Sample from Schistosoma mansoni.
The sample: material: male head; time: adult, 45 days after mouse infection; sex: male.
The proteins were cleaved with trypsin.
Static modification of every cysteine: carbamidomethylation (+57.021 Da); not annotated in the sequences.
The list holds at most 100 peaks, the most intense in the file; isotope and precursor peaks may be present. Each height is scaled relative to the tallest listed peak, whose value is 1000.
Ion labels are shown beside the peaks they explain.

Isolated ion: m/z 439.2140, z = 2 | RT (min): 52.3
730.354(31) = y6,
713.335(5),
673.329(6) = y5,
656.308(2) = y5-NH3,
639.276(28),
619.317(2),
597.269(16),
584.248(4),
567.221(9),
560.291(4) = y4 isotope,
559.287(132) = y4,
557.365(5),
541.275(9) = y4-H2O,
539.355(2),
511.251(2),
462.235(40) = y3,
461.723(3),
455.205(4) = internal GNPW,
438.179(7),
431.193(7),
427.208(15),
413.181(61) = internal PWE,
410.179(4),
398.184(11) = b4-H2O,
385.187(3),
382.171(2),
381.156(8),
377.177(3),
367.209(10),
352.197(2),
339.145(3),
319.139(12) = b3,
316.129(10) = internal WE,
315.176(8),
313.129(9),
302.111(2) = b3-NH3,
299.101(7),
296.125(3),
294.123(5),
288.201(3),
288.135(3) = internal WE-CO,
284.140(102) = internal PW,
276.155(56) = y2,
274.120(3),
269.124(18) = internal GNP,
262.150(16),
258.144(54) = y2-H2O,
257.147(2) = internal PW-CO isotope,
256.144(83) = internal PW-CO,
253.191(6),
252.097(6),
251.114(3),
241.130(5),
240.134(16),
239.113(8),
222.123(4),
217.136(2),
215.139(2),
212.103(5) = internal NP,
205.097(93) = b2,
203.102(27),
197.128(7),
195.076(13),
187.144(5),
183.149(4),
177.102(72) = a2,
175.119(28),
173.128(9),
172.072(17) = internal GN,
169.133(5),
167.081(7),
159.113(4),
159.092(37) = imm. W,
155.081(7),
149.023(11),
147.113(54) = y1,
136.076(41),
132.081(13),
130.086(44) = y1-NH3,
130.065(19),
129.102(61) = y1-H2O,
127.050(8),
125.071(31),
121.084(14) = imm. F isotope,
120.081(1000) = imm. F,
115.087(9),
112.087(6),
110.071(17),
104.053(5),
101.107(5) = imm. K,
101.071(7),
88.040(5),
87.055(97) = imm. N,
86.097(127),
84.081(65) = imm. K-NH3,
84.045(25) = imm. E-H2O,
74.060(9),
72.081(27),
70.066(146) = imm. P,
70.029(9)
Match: FGNPWEK, 0.99
Chemical formula: C42H56N10O11
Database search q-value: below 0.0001
From protein: Alpha-1,4 glucan phosphorylase (A0A3Q0KNL7)
Protein positions: 183-189
Protein's organism: Schistosoma mansoni
Precursor neutral mass: 876.413 Da